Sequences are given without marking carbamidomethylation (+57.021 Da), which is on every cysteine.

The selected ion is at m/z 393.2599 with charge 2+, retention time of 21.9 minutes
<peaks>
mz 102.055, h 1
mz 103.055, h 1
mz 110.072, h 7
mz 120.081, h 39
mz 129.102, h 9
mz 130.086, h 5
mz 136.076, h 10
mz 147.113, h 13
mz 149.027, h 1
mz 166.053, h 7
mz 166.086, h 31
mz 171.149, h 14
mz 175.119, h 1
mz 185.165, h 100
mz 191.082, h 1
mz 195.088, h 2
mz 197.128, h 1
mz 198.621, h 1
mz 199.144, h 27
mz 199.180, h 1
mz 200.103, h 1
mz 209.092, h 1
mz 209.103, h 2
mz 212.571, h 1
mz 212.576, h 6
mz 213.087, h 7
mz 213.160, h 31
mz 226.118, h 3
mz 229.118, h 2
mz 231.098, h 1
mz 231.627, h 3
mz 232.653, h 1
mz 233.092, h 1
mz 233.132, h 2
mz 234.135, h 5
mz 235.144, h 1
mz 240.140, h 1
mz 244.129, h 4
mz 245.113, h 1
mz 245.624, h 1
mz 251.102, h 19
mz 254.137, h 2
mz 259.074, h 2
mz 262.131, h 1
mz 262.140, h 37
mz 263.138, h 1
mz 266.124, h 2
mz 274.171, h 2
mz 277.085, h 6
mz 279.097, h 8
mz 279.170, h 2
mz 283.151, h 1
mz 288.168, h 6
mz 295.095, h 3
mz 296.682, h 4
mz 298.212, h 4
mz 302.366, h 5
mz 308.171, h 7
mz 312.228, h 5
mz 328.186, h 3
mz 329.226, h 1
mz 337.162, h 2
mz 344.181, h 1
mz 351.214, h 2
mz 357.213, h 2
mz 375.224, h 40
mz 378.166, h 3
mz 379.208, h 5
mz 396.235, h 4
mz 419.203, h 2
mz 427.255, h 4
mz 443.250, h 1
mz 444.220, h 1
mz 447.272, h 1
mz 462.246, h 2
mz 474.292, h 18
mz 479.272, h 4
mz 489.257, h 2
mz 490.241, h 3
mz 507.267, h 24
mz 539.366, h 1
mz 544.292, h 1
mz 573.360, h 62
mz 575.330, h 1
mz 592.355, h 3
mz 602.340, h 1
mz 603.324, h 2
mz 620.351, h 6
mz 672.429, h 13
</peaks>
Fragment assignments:
- y(1) +K, 147.113
- y(2) +D, 262.140
- y(3) +I, 375.224
- y(4) +V, 474.292
- y(5) +V, 573.360
- y(6) +V, 672.429
- b(2) +LV, 213.160
- b(3) +V, 312.228
- y(1)-H2O, 129.102
- y(1)-NH3, 130.086
- y(2)-H2O, 244.129
- y(2)-NH3, 245.113
- y(3)-H2O, 357.213
- a(2), 185.165
- internal-VV-CO, 171.149
- internal-VV, 199.144
- internal-ID, 229.118
- internal-VVV, 298.212
- internal-VID, 328.186
- internal-VVID, 427.255
Proposed peptide: LVVVIDK
Match confidence: 99%
Elemental formula: C37H68N8O10
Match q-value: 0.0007
Measured neutral mass: 784.505 Da
Cleavage: one end was not made by the enzyme
Order not fixed by the main ion series: none

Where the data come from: The specimen is from Legionella pneumophila. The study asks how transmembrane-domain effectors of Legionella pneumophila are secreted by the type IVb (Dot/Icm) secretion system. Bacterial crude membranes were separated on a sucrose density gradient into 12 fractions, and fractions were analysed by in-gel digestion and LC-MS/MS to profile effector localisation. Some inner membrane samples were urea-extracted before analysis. Protease for the digest: trypsin. Instrument: Q Exactive; fragmentation: HCD.